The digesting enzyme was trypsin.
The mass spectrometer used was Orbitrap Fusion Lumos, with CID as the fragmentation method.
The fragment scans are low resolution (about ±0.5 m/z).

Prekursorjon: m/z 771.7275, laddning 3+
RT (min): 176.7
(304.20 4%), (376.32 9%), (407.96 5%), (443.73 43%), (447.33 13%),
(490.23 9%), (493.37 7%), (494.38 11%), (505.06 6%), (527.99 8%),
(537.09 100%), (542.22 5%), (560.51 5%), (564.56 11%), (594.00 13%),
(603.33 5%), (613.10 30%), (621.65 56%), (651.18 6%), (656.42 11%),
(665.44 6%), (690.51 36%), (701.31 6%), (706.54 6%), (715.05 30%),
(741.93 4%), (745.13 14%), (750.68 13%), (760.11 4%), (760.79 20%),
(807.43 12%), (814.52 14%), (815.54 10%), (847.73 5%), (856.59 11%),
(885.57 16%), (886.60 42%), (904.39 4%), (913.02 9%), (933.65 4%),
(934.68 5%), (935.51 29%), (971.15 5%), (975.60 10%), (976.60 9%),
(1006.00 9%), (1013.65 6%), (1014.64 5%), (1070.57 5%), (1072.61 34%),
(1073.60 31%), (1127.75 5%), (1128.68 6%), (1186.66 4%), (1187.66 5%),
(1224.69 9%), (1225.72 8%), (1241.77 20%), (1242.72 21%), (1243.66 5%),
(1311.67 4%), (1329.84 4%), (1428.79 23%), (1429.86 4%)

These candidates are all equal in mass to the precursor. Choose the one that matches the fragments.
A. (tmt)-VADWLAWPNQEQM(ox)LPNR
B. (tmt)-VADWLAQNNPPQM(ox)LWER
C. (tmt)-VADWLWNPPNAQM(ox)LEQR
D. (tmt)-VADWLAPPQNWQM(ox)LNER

Chosen: B ((tmt)-VADWLAQNNPPQM(ox)LWER).

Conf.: 99%
Ions assigned:
- 304.20: y2
- 490.23: y3
- 603.33: y4
- 975.60: y7
- 1072.61: y8
- 537.09: y8^2
- 1186.66: y9
- 594.00: y9^2
- 651.18: y10^2
- 1428.79: y11
- 715.05: y11^2
- 750.68: y12^2
- 814.52: b5
- 885.57: b6
- 1013.65: b7
- 1127.75: b8
- 564.56: b8^2
- 1241.77: b9
- 621.65: b9^2
- 1006.00: b15^2
- 527.99: y8-H2O^2
- 1224.69: b9-NH3
- 1225.72: b9-NH3 M+1
- 1429.86: y11 M+1